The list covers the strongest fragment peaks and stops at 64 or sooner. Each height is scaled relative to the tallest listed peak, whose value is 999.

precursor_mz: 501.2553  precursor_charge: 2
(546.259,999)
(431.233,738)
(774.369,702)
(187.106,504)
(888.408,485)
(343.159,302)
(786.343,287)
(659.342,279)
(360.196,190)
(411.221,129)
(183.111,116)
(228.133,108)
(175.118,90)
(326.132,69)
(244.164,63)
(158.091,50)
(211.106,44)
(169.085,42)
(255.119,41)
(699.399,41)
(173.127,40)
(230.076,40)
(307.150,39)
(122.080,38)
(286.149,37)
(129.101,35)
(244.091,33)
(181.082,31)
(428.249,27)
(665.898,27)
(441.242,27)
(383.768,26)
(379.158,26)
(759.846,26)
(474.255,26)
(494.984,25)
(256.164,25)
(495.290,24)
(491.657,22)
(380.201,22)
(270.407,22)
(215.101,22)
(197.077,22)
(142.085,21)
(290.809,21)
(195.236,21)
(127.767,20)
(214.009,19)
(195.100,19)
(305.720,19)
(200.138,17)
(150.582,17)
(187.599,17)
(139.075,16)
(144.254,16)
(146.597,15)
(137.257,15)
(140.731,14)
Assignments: 546.259: y6; 431.233: y5; 774.369: y8; 888.408: y9; 343.159: b3; 659.342: y7; 360.196: y4; 228.133: b2; 175.118: y1; 326.132: b3-17; 158.091: y1-17; 211.106: b2-17; 230.076: internal ND; 286.149: y3-17; 244.091: internal DAG; 200.138: a2
Possible identities:
1) INDLDAGAGR, near certain
Modifications: none
Precursor mass error: +2.3 ppm
Matched intensity: 67%
Observed mass: 1000.496 Da
Stretches of unproven order: G7-G9

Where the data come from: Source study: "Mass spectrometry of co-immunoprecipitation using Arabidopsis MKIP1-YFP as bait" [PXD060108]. Sample species: Arabidopsis thaliana. Conditions of this sample: strain: Col-0; extract: anti-YFP co-immunoprecipitate. The peptides come from proteins digested with trypsin. Mass spectrometer: Q Exactive. Peaks come from MaxQuant's processed lists, in which most multiply charged fragments are given as 1+.